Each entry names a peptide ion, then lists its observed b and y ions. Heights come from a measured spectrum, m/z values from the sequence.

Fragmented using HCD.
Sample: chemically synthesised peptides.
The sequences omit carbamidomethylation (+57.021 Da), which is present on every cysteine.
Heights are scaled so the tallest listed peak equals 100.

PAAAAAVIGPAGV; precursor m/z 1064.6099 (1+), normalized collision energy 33
118.086 1 y(1)
169.097 8 b(2)
175.108 1 y(2)
240.134 23 b(3)
246.145 1 y(3)
311.171 30 b(4)
343.198 12 y(4)
382.208 43 b(5)
400.219 12 y(5)
453.246 100 b(6)
513.303 6 y(6)
552.314 41 b(7)
612.372 1 y(7)
665.398 4 b(8)
683.409 1 y(8)
722.420 2 b(9)
819.472 1 b(10)
890.509 1 b(11)
947.531 1 b(12)

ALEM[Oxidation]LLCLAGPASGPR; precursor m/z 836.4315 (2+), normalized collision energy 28
175.119 10 y(1)
185.128 8 b(2)
314.171 5 b(3)
329.193 5 y(3)
416.225 7 y(4)
461.206 12 b(4)
574.291 17 b(5)
584.315 17 y(6)
641.337 57 y(7)
679.850 24 y(13)++
687.375 15 b(6)
712.374 41 y(8)
825.458 23 y(9)
960.489 100 b(8)
985.488 48 y(10)
1031.526 7 b(9)
1098.572 27 y(11)
1211.656 10 y(12)

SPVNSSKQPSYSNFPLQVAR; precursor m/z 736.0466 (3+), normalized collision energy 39
175.119 46 y(1)
185.092 53 b(2)
246.156 10 y(2)
284.160 11 b(3)
342.214 9 y(6)++
345.224 9 y(3)
398.203 12 b(4)
473.283 18 y(4)
485.235 6 b(5)
586.367 18 y(5)
683.420 100 y(6)
700.362 5 b(7)
828.421 8 b(8)
830.488 21 y(7)
944.531 16 y(8)
1031.563 24 y(9)
1194.627 11 y(10)
1281.659 6 y(11)
1378.711 22 y(12)

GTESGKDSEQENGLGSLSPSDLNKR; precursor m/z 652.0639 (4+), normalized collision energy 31
159.076 23 b(2)
175.119 12 y(1)
265.674 2 y(4)++
288.119 6 b(3)
303.214 3 y(2)
375.151 5 b(4)
415.230 55 y(7)++
417.257 4 y(3)
446.188 4 b(9)++
458.746 40 y(8)++
510.217 3 b(10)++
515.288 14 y(9)++
530.341 11 y(4)
558.804 19 y(10)++
560.267 7 b(6)
572.295 3 y(16)+++
574.739 5 b(11)++
587.315 100 y(11)++
615.310 4 y(17)+++
643.857 22 y(12)++
645.368 4 y(5)
660.271 18 b(13)++
672.367 42 y(13)++
729.389 28 y(14)++
732.400 7 y(6)
744.368 9 y(21)+++
762.326 11 b(8)
773.379 9 y(22)+++
793.910 14 y(15)++
811.045 10 b(24)+++
816.393 12 y(23)+++
829.453 91 y(7)
857.940 6 y(16)++
891.369 14 b(9)
916.485 45 y(8)
1019.428 9 b(10)
1029.569 8 y(9)
1116.601 5 y(10)
1148.470 6 b(11)
1173.622 13 y(11)

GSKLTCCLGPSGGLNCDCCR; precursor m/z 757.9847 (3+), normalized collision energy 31
175.119 27 y(1)
273.156 6 b(3)
335.150 11 y(2)
385.623 7 y(5)++
386.240 18 b(4)
442.644 14 y(6)++
487.287 14 b(5)
489.231 6 b(9)++
495.180 45 y(3)
499.186 6 y(7)++
537.757 5 b(10)++
610.207 32 y(4)
647.318 13 b(6)
648.250 44 y(11)++
676.761 30 y(12)++
694.837 6 b(14)++
770.238 64 y(5)
807.349 21 b(7)
884.281 100 y(6)
920.433 25 b(8)
977.454 24 b(9)
997.365 21 y(7)
1054.386 24 y(8)
1074.507 5 b(10)
1111.408 45 y(9)
1198.440 38 y(10)
1275.582 12 b(13)
1295.493 26 y(11)
1352.514 29 y(12)
1388.666 5 b(14)

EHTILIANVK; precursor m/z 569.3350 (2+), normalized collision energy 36
147.113 28 y(1)
246.181 18 y(2)
267.109 100 b(2)
329.218 2 y(6)++
360.224 21 y(3)
368.156 19 b(3)
431.261 38 y(4)
481.241 7 b(4)
504.814 5 y(9)++
544.345 25 y(5)
594.325 11 b(5)
657.429 33 y(6)
707.409 8 b(6)
770.513 20 y(7)
778.446 5 b(7)
871.561 28 y(8)
892.489 2 b(8)

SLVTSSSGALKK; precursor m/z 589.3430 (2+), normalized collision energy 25
147.113 11 y(1)
201.123 82 b(2)
275.208 6 y(2)
300.192 32 b(3)
388.292 2 y(3)
389.227 1 y(8)++
401.239 13 b(4)
439.751 15 y(9)++
459.329 1 y(4)
488.271 1 b(5)
489.285 80 y(10)++
516.350 5 y(5)
545.827 7 y(11)++
575.304 1 b(6)
603.382 12 y(6)
690.414 21 y(7)
719.357 1 b(8)
777.446 35 y(8)
790.394 2 b(9)
878.494 100 y(9)
903.478 4 b(10)
977.563 49 y(10)
1031.573 3 b(11)

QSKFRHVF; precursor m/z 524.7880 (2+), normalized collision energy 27
166.086 34 y(1)
216.098 9 b(2)
265.155 28 y(2)
392.714 20 b(6)++
402.214 21 y(3)
417.243 30 y(6)++
442.248 100 b(7)++
558.315 23 y(4)
705.383 45 y(5)
784.421 17 b(6)
833.478 33 y(6)
920.510 20 y(7)

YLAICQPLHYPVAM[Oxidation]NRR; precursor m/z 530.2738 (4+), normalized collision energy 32
175.119 8 y(1)
277.155 29 b(2)
348.192 10 b(3)
387.198 2 y(9)+++
430.232 5 y(7)++
457.243 6 y(11)+++
461.276 1 b(4)
511.764 7 y(8)++
553.273 29 y(13)+++
580.293 13 y(9)++
590.968 11 y(14)+++
614.647 28 y(15)+++
636.835 6 y(10)++
652.342 4 y(16)+++
663.336 1 y(5)
685.362 100 y(11)++
749.391 17 y(12)++
829.406 41 y(13)++
859.457 2 y(7)
885.948 3 y(14)++

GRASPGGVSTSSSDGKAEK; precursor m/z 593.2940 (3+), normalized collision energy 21
147.113 16 y(1)
214.130 4 b(2)
266.658 10 y(5)++
276.155 8 y(2)
292.151 6 b(7)++
341.685 43 b(8)++
347.193 12 y(3)
385.201 36 b(9)++
411.204 13 y(8)++
435.725 12 b(10)++
454.720 32 y(9)++
479.241 10 b(11)++
505.243 43 y(10)++
532.309 17 y(5)
548.759 100 y(11)++
566.273 8 b(13)++
583.295 61 b(7)
623.787 23 b(14)++
626.804 4 y(13)++
647.336 20 y(6)
682.363 66 b(8)
703.842 6 y(15)++
716.345 12 b(16)++
734.368 34 y(7)
751.863 10 b(17)++
769.395 27 b(9)
816.385 45 b(18)++
821.400 52 y(8)
870.443 9 b(10)
908.432 45 y(9)
1009.480 24 y(10)
1044.507 4 b(12)
1096.512 19 y(11)
1246.566 5 b(14)

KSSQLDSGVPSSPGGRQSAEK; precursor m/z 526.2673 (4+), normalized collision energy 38
147.113 18 y(1)
216.134 3 b(2)
240.133 4 y(6)+++
272.658 1 b(5)++
276.155 5 y(2)
303.166 1 b(3)
310.498 2 y(9)+++
330.172 2 b(6)++
347.193 2 y(3)
373.688 1 b(7)++
388.206 1 y(7)++
400.870 36 y(12)+++
402.198 2 b(8)++
416.717 2 y(8)++
431.225 9 b(4)
434.225 2 y(4)
465.244 50 y(9)++
500.259 7 b(10)++
508.760 37 y(10)++
543.775 2 b(11)++
544.309 8 b(5)
552.276 36 y(11)++
562.283 1 y(5)
600.802 100 y(12)++
659.336 7 b(6)
678.847 1 y(14)++
718.384 1 y(6)
722.363 1 y(15)++
746.368 2 b(7)
775.406 5 y(7)
803.389 43 b(8)
832.427 6 y(8)
902.458 8 b(9)
929.480 28 y(9)
1016.512 9 y(10)
1086.543 2 b(11)
1103.544 9 y(11)
1200.597 1 y(12)

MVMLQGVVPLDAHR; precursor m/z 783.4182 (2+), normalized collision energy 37
175.119 30 y(1)
231.116 100 b(2)
312.178 7 y(2)
362.157 31 b(3)
383.215 62 y(3)
498.242 9 y(4)
708.379 71 y(6)
807.447 44 y(7)
906.516 10 y(8)
963.537 78 y(9)
1091.596 39 y(10)
1204.680 19 y(11)

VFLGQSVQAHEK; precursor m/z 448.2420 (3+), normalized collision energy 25
147.113 5 y(1)
247.144 39 b(2)
276.155 6 y(2)
306.659 1 y(5)++
356.193 1 y(6)++
360.228 2 b(3)
399.709 4 y(7)++
413.214 11 y(3)
417.250 1 b(4)
463.738 10 y(8)++
484.251 16 y(4)
492.249 55 y(9)++
534.285 1 b(10)++
545.308 1 b(5)
548.791 100 y(10)++
612.310 26 y(5)
622.325 35 y(11)++
632.340 2 b(6)
711.378 13 y(6)
798.410 34 y(7)
926.469 3 y(8)
983.490 19 y(9)
1096.575 1 y(10)